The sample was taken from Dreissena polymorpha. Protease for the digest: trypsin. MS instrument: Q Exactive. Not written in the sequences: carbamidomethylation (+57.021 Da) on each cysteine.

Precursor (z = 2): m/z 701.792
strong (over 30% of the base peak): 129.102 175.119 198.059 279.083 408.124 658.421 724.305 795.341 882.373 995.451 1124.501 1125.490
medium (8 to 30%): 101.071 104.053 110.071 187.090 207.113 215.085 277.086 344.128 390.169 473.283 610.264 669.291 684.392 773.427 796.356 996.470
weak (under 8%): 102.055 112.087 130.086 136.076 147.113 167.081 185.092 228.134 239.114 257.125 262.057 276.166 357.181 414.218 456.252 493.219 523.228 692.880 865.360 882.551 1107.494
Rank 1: MM(ox)ELSANSSCTR 0.70; alternatively M(ox)MELSANSSCTR 0.25
Taxon: Dreissena polymorpha
Peak identities for the first candidate:
102.055 immonium E
104.053 immonium M
112.087 immonium R-17
175.119 y1
215.085 b2-64
276.166 y2
277.086 M(ox)E internal
279.083 b2
344.128 b3-64
390.169 M(ox)EL internal
408.124 b3
523.228 y4
610.264 y5
724.305 y6
795.341 y7
882.373 y8
995.451 y9
1124.501 y10